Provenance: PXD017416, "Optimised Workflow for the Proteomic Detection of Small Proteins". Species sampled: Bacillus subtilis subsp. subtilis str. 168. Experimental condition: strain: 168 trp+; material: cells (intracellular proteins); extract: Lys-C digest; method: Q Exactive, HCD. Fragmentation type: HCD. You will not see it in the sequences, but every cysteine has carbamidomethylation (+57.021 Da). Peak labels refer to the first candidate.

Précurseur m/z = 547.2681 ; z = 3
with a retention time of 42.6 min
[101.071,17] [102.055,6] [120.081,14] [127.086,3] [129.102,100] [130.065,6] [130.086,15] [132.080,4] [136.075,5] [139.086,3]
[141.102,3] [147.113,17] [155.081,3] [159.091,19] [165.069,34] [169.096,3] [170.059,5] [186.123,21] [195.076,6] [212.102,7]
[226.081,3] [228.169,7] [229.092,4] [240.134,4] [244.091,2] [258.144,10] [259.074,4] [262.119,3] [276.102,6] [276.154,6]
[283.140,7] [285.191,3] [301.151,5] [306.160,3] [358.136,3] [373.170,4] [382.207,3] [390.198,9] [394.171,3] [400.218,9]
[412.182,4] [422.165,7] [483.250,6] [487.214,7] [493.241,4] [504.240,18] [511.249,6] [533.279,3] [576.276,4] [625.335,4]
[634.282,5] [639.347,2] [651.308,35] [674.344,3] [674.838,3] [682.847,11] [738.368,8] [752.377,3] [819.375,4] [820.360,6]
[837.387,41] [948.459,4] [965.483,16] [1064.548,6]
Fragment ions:
- 147.113: y1 +K
- 276.154: y2 +E
- 390.198: y3 +N
- 504.240: y4 +N
- 651.308: y5 +F
- 837.387: y6 +W
- 965.483: y7 +K
- 483.250: y7^2
- 1064.548: y8 +V
- 625.335: y10^2 +GK
- 682.847: y11^2 +N[Deamidated]
- 276.102: b2 +M[Oxidation]Q
- 129.102: y1-H2O
- 130.086: y1-NH3
- 258.144: y2-H2O
- 373.170: y3-NH3
- 487.214: y4-NH3
- 634.282: y5-NH3
- 819.375: y6-H2O
- 820.360: y6-NH3
- 948.459: y7-NH3
- 674.344: y11-NH3^2
- 738.368: y12-NH3^2
- 212.102: b2-CH4SO
- 259.074: b2-NH3
- 186.123: int GK
- 228.169: int KV
- 229.092: int NN
- 244.091: int QN[Deamidated]
- 262.119: int FN
- 285.191: int GKV
- 301.151: int N[Deamidated]GK
- 358.136: int NNE
- 400.218: int N[Deamidated]GKV
- 101.071: imm(Q)
- 102.055: imm(E)
- 120.081: imm(F)
- 159.091: imm(W)
Proposed sequence: M[Oxidation]QN[Deamidated]GKVKWFNNEK, confident, 98%
Modifications: oxidation on M1 and deamidation on N3 | Molecular formula: C72H110N20O22S | Monoisotopic mass: 1638.7824 Da | Precursor mass error: +0.0 ppm | Share of listed intensity explained: 77% | Species: Bacillus subtilis